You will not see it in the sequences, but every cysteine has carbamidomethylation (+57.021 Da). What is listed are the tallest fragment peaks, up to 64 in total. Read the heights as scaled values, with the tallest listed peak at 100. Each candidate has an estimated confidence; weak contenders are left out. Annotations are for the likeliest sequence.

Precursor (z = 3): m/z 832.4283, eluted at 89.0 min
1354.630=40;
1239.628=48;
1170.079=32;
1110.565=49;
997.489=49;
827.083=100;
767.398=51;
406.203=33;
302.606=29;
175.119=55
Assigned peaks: 175.119 is y1; 767.398 is y7; 997.489 is y9; 1110.565 is y10; 1239.628 is y11; 1354.630 is y12; 406.203 is y4; 1170.079 is y21^2+
Match: RQALSMAINRDEITETIFSGSR
Estimated confidence: 0.90
PTMs: none; Molecular formula: C104H175N33O36S; Calculated mass: 2494.2598 Da; Bond coverage: 8 of 21; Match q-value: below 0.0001; Measured neutral mass: 2494.263 Da; Stretches of unproven order: Q2-R10, T14-E15, T16-F18, S19-S21

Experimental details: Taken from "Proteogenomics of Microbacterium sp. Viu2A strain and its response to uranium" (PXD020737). The sample was sourced from Microbacterium sp. Sample conditions: strain: Viu2A. Enzymatic digestion was performed using trypsin. Acquisition was done on Q Exactive HF.